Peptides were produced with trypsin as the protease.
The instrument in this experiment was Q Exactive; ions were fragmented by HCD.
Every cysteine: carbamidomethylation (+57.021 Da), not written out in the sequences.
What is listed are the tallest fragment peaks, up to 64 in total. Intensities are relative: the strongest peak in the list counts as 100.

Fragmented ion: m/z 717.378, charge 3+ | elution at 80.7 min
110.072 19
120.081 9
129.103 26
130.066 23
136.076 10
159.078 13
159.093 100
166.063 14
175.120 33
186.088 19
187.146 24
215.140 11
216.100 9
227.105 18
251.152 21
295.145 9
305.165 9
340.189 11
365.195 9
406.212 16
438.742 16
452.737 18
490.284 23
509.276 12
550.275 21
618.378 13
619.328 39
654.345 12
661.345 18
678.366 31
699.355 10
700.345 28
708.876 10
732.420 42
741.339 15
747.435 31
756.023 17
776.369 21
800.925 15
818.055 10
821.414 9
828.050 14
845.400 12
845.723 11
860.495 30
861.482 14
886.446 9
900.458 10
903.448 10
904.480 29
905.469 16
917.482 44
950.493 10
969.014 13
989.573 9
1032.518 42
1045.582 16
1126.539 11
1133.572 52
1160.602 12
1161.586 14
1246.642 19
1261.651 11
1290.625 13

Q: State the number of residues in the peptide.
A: Residues: 19.

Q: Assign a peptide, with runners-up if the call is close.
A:
#1 KIHNANPELTDGQIQ[Deamidated]AMLR, probability 0.99

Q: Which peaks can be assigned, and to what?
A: imm(H) (110.072) | y1 (175.120) | int. PEL (340.189) | int. IHN (365.195) | b8^2+ (452.737) | y4 (490.284) | b9^2+ (509.276) | y5 (619.328) | b6-17 (661.345) | b6 (678.366) | y6 (732.420) | y16^2+ (886.446) | y8-17 (900.458) | b8 (904.480) | y8 (917.482) | y9 (1032.518) | y10 (1133.572) | y11 (1246.642) | b12 (1290.625)